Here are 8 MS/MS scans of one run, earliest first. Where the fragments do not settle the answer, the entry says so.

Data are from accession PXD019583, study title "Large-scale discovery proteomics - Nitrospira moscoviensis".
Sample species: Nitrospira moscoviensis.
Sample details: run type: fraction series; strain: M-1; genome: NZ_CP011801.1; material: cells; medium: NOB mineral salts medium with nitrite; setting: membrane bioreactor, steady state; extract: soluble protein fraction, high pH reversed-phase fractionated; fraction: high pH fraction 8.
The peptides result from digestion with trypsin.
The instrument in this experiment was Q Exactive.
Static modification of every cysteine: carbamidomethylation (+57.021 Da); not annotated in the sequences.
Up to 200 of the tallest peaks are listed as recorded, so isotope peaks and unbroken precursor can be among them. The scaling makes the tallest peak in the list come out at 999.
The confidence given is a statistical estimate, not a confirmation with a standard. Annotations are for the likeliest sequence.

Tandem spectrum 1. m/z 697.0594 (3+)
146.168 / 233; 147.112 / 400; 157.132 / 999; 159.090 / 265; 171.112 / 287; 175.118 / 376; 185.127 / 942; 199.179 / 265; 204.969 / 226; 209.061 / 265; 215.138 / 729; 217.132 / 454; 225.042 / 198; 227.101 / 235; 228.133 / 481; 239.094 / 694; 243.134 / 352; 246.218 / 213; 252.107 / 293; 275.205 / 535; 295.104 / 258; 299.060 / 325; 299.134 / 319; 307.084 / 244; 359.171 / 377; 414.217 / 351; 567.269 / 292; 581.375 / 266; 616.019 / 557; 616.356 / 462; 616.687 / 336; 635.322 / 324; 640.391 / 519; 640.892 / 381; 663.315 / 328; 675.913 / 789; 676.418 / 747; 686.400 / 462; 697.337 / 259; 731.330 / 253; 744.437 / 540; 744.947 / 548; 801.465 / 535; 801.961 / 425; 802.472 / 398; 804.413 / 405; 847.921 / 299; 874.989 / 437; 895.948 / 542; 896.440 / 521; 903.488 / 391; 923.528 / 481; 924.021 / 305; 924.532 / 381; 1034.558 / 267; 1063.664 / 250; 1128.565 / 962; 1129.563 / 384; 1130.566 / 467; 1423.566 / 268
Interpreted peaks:
175.118 → y1 +R
581.375 → y5
640.391 → y12^2+
675.913 → y13^2+ +A
744.437 → y14^2+ +H
801.465 → y15^2+ +N
874.989 → y16^2+ +F
923.528 → y17^2+ +P
616.019 → y17^3+
243.134 → b2 +EL
215.138 → a2
359.171 → internal PFN
567.269 → internal PFNHA
616.356 → y17^3+ isotope
616.687 → y17^3+ 2nd isotope
640.892 → y12^2+ isotope
676.418 → y13^2+ isotope
801.961 → y15^2+ isotope
Potential peptides:
#1 ELPFNHAILATGSRPVIPR as its M+1 isotope - 0.90
Measured neutral mass: 2088.156 Da (M+1 peak)

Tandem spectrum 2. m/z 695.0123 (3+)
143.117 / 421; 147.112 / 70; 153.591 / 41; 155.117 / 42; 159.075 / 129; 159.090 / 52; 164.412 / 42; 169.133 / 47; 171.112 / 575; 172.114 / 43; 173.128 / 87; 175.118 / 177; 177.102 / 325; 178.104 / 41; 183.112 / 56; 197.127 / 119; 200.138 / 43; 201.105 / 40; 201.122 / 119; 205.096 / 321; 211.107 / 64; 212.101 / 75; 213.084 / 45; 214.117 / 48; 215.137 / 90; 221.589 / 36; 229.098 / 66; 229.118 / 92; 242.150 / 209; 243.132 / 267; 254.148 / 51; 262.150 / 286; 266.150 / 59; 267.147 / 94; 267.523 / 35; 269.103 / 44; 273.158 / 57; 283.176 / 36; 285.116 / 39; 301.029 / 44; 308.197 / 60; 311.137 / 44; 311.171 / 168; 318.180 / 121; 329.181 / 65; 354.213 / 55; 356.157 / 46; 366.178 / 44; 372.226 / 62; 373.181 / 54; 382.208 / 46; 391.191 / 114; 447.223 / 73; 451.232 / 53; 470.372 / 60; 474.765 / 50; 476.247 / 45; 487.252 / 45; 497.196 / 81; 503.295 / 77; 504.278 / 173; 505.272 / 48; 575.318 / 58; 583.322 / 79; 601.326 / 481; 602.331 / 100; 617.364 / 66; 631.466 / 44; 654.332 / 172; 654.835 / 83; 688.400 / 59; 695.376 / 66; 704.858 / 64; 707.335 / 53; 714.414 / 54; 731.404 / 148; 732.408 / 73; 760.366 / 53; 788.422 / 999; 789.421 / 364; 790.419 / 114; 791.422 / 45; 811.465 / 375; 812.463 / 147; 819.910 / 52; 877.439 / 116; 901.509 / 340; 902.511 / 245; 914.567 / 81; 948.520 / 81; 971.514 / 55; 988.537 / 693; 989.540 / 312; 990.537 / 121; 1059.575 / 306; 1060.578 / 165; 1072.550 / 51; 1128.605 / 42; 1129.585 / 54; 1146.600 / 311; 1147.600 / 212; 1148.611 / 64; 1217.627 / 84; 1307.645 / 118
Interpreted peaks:
147.112 → y1 +K
504.278 → y6
601.326 → y7 +P
714.414 → y8 +I
811.465 → y9 +P
948.520 → y10 +H
474.765 → y10^2+
1307.645 → y13 +PMM
654.332 → y13^2+
704.858 → y14^2+ +T
205.096 → b2 +GF
318.180 → b3 +L
447.223 → b4 +E
200.138 → y2-18
201.122 → y2-17
372.226 → y4-18
487.252 → y6-17
583.322 → y7-18
760.366 → y15-18^2+
177.102 → a2
212.101 → internal PGG
308.197 → internal PIP
497.196 → internal PMMH
707.335 → internal PMMHPI
178.104 → a2 isotope
602.331 → y7 isotope
654.835 → y13^2+ isotope
812.463 → y9 isotope
Potential peptides:
#1 GFLEVETPMMHPIPGGATAK - 0.99
Precursor error: -6.1 ppm | Measured neutral mass: 2082.015 Da

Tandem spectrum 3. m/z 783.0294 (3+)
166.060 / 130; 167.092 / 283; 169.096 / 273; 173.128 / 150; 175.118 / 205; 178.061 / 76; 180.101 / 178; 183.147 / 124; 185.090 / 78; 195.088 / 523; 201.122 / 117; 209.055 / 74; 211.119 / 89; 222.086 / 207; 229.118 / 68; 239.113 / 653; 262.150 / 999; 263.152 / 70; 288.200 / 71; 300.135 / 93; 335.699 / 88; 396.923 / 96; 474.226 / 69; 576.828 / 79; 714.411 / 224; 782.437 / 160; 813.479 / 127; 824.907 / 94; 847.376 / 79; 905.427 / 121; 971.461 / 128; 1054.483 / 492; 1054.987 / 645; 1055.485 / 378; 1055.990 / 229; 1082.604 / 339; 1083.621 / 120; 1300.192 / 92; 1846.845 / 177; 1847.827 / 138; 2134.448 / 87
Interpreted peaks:
175.118 → y1 +R
262.150 → y2 +S
474.226 → y4 +PD
824.907 → y13^2+
1054.483 → y17^2+
239.113 → b2 +TH
211.119 → a2
300.135 → internal PAM
263.152 → y2 isotope
1054.987 → y17^2+ isotope
1055.485 → y17^2+ 2nd isotope
1055.990 → y17^2+ 3rd isotope
Potential peptides:
#1 THPAMCVFEYVYFARPDSR as its M+1 isotope - 0.90
Measured neutral mass: 2346.066 Da (M+1 peak)

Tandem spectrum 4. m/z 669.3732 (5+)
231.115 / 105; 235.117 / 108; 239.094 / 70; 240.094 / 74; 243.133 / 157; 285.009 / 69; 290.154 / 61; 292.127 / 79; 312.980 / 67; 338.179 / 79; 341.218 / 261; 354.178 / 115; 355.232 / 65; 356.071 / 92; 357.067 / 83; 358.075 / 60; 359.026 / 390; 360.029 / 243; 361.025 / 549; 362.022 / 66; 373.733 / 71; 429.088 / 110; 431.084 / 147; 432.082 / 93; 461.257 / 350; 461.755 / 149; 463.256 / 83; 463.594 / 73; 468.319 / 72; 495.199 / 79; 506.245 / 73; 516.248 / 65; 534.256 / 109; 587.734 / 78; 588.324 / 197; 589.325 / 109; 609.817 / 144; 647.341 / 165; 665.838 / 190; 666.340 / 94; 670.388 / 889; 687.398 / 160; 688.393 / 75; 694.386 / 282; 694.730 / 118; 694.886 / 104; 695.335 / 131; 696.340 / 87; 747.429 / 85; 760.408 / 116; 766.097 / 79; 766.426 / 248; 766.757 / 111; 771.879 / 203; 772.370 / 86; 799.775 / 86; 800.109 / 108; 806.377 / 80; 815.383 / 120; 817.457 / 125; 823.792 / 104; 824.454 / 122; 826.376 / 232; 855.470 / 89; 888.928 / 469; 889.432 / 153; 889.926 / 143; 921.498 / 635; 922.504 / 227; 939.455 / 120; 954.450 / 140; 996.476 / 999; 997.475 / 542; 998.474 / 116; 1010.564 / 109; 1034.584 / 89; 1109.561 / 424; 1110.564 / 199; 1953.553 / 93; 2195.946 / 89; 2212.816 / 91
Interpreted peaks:
588.324 → y4
687.398 → y5 +V
824.454 → y6 +H
921.498 → y7 +P
461.257 → y7^2+
1034.584 → y8 +L
694.386 → y12^2+
463.256 → y12^3+
766.097 → y21^3+
799.775 → y22^3+ +T
243.133 → b2 +LE
534.256 → b5 +YGA
647.341 → b6 +L
516.248 → b5-18
292.127 → internal YGA
354.178 → internal PGAQ
355.232 → internal GALL
461.755 → y7^2+ isotope
463.594 → y12^3+ isotope
589.325 → y4 isotope
694.886 → y12^2+ isotope
766.426 → y21^3+ isotope
766.757 → y21^3+ 2nd isotope
800.109 → y22^3+ isotope
922.504 → y7 isotope
Potential peptides:
#1 LEYGALLLATGASPIRLDVPGAQLPHVHYLR as its M+2 isotope - 0.90
Measured neutral mass: 3341.830 Da (M+2 peak)

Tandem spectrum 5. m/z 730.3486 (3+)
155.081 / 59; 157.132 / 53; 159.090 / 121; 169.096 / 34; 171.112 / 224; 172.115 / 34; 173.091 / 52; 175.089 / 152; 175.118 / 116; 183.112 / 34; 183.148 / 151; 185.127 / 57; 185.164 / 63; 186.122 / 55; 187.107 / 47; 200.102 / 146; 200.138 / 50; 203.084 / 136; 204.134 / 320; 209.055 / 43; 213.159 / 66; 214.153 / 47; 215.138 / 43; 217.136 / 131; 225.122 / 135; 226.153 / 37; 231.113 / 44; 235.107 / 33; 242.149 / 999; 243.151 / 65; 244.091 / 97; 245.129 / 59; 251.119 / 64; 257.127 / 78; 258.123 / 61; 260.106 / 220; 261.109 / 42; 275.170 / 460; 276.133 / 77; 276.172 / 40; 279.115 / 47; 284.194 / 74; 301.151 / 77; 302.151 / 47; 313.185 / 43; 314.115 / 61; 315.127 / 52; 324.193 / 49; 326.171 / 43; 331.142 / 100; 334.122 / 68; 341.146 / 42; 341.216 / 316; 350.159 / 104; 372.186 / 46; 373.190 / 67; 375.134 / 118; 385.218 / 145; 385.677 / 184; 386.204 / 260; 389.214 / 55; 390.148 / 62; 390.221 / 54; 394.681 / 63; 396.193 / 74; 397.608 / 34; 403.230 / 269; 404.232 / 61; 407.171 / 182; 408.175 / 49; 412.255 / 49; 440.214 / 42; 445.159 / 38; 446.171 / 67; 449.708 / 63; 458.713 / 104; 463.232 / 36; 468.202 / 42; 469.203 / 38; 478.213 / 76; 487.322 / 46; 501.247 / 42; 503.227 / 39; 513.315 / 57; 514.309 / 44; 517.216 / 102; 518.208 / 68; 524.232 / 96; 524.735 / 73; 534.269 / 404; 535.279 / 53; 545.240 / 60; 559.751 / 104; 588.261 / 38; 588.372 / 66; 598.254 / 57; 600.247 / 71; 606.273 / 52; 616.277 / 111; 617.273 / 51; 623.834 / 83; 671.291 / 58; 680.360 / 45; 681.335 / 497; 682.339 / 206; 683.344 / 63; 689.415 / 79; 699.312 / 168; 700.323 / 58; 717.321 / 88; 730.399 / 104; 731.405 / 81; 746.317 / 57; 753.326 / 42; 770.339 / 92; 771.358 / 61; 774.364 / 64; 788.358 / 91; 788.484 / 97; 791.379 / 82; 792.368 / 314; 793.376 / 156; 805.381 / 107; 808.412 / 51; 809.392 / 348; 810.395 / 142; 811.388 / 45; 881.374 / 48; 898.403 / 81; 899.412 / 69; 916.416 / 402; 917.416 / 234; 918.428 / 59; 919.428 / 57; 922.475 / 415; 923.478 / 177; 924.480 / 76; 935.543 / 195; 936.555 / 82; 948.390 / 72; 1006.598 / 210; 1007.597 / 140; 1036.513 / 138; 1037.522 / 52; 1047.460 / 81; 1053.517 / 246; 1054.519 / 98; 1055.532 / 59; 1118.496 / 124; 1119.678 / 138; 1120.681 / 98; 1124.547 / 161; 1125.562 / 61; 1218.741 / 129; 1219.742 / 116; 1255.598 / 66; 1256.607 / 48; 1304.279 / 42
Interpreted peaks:
204.134 → y2 +GK
275.170 → y3 +A
403.230 → y4 +Q
534.269 → y5 +M
681.335 → y6 +F
809.392 → y7 +Q
922.475 → y8 +L
171.112 → b2 +VA
545.240 → b5 +MQD
616.277 → b6 +A
717.321 → b7 +T
788.358 → b8 +A
916.416 → b9 +Q
1047.460 → b10 +M
1118.496 → b11 +A
186.122 → y2-18
187.107 → y2-17
385.218 → y4-18
386.204 → y4-17
792.368 → y7-17
598.254 → b6-18
699.312 → b7-18
770.339 → b8-18
898.403 → b9-18
301.151 → internal TAQ
315.127 → internal QDA
331.142 → internal AMQ
372.186 → internal ATAQ
375.134 → internal MQD
389.214 → internal LQF
407.171 → internal QFM
446.171 → internal AMQD
478.213 → internal FMQA
172.115 → b2 isotope
276.172 → y3 isotope
404.232 → y4 isotope
408.175 → internal QFM isotope
682.339 → y6 isotope
683.344 → y6 2nd isotope
793.376 → y7-17 isotope
810.395 → y7 isotope
899.412 → b9-18 isotope
917.416 → b9 isotope
923.478 → y8 isotope
924.480 → y8 2nd isotope
Potential peptides:
#1 VAMQDATAQMAM[Oxidation]LQFMQAGK as its M+2 isotope - 0.55
#2 VAMQDATAQM[Oxidation]AMLQFMQAGK as its M+2 isotope - 0.30
Same sequence; the site is what is uncertain.
Measured neutral mass: 2188.024 Da (M+2 peak)

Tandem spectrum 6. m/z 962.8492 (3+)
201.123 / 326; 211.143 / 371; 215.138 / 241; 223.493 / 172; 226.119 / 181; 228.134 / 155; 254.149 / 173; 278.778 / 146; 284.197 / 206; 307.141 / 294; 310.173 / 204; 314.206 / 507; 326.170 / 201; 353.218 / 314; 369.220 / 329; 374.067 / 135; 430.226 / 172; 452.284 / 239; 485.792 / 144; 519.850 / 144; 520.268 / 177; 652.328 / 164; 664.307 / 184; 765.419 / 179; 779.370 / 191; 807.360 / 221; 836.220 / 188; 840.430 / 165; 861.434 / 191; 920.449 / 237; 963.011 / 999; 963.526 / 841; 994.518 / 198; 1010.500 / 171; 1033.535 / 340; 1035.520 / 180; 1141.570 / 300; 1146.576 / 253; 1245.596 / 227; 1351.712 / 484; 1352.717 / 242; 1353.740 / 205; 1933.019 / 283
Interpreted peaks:
310.173 → y2 +YK
652.328 → y5 +DQV
765.419 → y6 +I
994.518 → y9 +SAA
1141.570 → y10 +F
1351.712 → y12 +PL
807.360 → b6
920.449 → b7 +L
1033.535 → b8 +L
520.268 → y4-17
861.434 → y15-17^2+
326.170 → b3-18
215.138 → a2
779.370 → a6
1352.717 → y12 isotope
Potential peptides:
#1 IETYYHLLLMQKPLFSAAIDQVYK as its M+2 isotope - 0.90
Measured neutral mass: 2885.526 Da (M+2 peak)

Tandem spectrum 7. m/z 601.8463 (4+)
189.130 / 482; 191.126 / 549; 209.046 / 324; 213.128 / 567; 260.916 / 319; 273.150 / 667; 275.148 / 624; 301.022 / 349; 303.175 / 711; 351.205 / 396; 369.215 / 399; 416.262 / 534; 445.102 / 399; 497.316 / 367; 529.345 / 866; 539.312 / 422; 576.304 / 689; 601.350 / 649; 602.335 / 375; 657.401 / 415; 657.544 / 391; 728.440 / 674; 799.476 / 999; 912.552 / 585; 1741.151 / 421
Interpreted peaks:
303.175 → y3 +AGR
416.262 → y4 +L
529.345 → y5 +I
657.401 → y6 +Q
728.440 → y7 +A
799.476 → y8 +A
912.552 → y9 +L
369.215 → internal PVAT
Potential peptides:
#1 GVPVATVAIGGAENAALLAAQILAGR as its M+1 isotope - 0.90
Measured neutral mass: 2403.356 Da (M+1 peak)

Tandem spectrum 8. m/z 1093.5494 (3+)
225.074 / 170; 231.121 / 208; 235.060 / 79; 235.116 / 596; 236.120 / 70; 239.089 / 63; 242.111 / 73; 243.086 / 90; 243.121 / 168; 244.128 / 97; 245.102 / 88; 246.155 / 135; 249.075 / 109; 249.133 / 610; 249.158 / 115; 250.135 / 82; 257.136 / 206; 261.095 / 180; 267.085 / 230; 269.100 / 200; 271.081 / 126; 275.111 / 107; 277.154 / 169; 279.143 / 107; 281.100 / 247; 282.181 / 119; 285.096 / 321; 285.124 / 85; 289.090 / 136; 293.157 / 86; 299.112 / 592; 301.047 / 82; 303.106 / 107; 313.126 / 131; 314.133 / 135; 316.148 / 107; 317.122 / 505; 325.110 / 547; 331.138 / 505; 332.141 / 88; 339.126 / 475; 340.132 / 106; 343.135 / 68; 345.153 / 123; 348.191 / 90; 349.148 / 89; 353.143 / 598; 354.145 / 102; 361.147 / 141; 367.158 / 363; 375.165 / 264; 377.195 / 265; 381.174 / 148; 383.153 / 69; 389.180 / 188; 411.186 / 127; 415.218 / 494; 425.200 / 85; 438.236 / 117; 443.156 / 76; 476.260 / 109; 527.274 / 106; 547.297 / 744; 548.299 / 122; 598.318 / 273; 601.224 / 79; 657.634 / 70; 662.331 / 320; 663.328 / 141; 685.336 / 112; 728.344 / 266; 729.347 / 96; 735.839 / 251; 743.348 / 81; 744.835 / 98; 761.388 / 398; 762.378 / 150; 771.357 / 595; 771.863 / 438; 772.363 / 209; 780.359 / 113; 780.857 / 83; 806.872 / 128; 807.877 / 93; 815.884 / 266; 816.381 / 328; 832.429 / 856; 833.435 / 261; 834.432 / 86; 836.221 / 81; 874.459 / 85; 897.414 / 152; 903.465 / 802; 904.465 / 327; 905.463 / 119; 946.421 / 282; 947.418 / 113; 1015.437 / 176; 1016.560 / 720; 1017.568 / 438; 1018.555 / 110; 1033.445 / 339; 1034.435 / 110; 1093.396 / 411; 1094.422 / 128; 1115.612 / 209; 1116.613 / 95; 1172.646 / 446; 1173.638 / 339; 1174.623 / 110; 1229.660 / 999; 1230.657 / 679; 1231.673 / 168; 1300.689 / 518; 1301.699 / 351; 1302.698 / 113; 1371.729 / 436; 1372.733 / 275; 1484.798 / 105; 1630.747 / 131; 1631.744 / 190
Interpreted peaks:
246.155 → y2 +AR
377.195 → y3 +M
476.260 → y4 +V
547.297 → y5 +A
662.331 → y6 +D
761.388 → y7 +V
832.429 → y8 +A
903.465 → y9 +A
1016.560 → y10 +L
1115.612 → y11 +V
1172.646 → y12 +G
1229.660 → y13 +G
1300.689 → y14 +A
1371.729 → y15 +A
1484.798 → y16 +L
415.218 → b4
728.344 → b7 +PDT
946.421 → b9 +SM
1033.445 → b10 +S
1630.747 → b17
282.181 → b3-18
1015.437 → b10-18
242.111 → internal SPG
244.128 → internal TAA
314.133 → internal PDT
316.148 → internal SLD
348.191 → internal AYL
548.299 → y5 isotope
663.328 → y6 isotope
729.347 → b7 isotope
833.435 → y8 isotope
834.432 → y8 2nd isotope
904.465 → y9 isotope
905.463 → y9 2nd isotope
947.418 → b9 isotope
1017.568 → y10 isotope
1116.613 → y11 isotope
1230.657 → y13 isotope
1301.699 → y14 isotope
1302.698 → y14 2nd isotope
1372.733 → y15 isotope
1631.744 → b17 isotope
Potential peptides:
#1 VSLDPDTSMSPGSLTAAYLAAGGVLAAVDAVMAR as its M+1 isotope - 0.99
Measured neutral mass: 3277.626 Da (M+1 peak)